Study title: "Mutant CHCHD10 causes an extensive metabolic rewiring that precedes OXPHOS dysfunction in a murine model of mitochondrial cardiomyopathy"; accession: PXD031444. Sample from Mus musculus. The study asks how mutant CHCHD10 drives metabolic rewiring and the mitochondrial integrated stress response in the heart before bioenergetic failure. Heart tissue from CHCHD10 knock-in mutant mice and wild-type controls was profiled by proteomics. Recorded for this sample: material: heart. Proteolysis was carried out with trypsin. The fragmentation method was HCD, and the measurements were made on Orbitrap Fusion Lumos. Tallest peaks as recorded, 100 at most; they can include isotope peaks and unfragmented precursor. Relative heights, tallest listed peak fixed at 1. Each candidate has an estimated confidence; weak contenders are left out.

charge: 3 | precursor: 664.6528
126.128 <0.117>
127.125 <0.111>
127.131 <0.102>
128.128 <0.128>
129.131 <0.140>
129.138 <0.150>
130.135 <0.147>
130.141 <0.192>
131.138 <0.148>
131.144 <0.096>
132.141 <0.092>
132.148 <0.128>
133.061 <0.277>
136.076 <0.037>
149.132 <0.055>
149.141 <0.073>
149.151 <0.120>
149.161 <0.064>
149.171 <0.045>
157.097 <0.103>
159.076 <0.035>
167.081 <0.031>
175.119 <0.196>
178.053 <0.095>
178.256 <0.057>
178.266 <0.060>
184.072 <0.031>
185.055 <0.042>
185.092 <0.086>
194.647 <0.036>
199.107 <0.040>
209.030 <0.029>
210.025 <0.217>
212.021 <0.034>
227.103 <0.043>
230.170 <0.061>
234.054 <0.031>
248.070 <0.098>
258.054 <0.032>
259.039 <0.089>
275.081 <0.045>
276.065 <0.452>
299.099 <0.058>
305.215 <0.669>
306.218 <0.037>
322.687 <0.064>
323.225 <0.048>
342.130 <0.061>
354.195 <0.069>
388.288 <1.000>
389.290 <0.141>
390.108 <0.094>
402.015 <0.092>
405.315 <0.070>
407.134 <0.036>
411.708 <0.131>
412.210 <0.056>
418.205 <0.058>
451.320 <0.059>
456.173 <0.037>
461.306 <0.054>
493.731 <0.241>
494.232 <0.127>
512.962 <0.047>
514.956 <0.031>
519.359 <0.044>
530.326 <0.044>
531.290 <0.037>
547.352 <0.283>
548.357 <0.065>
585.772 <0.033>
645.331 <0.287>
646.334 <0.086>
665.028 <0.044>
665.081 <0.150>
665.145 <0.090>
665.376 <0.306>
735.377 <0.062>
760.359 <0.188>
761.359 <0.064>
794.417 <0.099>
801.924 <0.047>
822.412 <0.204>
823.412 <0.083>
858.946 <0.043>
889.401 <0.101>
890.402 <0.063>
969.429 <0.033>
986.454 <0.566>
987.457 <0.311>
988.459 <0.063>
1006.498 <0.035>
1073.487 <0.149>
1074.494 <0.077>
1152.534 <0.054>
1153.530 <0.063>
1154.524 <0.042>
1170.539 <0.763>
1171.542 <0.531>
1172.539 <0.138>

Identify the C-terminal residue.
Arginine (R).

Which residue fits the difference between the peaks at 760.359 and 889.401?
That is a gap of 129.042, so it matches glutamate (E) (residue mass 129.043).

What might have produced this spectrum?
1. DC[Carbamidomethyl]NK[TMTpro]PSPEDNIQDR: 99%

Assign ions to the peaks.
y1 at 175.119, y3 at 418.205, y4 at 531.290, y5 at 645.331, y6 at 760.359, y7 at 889.401, y8 at 986.454, y8^2 at 493.731, y9 at 1073.487, y10 at 1170.539, y10^2 at 585.772, y11^2 at 801.924, y12^2 at 858.946, b2 at 276.065, b3 at 390.108, b4 at 822.412, b4^2 at 411.708, b6 at 1006.498, y8-NH3 at 969.429, y10-H2O at 1152.534, b2-H2O at 258.054, a2 at 248.070, a4 at 794.417, int PS-CO at 157.097, int PS-H2O at 167.081, int PS at 185.092, int PE-CO at 199.107, int PE at 227.103, int C[Carbamidomethyl]N at 275.081, int PED at 342.130, int PEDN at 456.173, int NK[TMTpro]-CO at 519.359, int NK[TMTpro] at 547.352, tag ion at 305.215, reporter at 126.128, reporter at 127.125, reporter at 127.131, reporter at 128.128, reporter at 129.131, reporter at 129.138, reporter at 130.135, reporter at 130.141, reporter at 131.138, reporter at 131.144, reporter at 132.141, reporter at 132.148, tag ion+i at 306.218, b4^2+i at 412.210, y8^2+i at 494.232, int NK[TMTpro]+i at 548.357, y5+i at 646.334, y6+i at 761.359, b4+i at 823.412, y7+i at 890.402, y8+i at 987.457, y8+2i at 988.459, y9+i at 1074.494, y10-H2O+i at 1153.530, y10-H2O+2i at 1154.524, y10+i at 1171.542, y10+2i at 1172.539

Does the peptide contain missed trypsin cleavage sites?
It has none.

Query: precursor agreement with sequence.
The calculated m/z comes out at 664.6519, for an error of +1.3 ppm.